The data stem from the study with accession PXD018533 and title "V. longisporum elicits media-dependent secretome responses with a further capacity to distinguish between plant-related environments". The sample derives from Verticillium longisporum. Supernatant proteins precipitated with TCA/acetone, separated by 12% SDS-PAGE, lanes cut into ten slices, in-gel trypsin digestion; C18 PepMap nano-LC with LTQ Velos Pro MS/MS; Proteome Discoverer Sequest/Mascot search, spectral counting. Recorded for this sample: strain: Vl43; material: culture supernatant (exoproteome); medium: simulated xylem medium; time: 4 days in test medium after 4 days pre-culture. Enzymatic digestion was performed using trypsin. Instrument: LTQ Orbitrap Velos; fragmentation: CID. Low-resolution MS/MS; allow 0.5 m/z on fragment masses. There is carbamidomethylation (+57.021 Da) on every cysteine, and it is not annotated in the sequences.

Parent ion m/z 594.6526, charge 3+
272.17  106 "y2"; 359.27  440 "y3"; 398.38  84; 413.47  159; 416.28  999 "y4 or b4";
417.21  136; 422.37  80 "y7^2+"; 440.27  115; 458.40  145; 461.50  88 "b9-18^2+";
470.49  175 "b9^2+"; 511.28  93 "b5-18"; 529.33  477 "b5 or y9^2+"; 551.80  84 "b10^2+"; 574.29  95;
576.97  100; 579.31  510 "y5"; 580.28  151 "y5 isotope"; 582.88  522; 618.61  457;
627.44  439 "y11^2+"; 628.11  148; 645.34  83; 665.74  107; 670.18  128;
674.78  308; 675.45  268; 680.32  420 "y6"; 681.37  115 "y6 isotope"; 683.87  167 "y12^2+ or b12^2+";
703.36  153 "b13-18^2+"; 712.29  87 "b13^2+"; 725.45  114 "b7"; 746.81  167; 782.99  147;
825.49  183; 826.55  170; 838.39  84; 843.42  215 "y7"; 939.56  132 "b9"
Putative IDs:
1. AKESIPVTLYTYGSPR, confident
Chemical formula: C81H128N20O25 | Matched intensity: 58% | Bond coverage: 7 of 15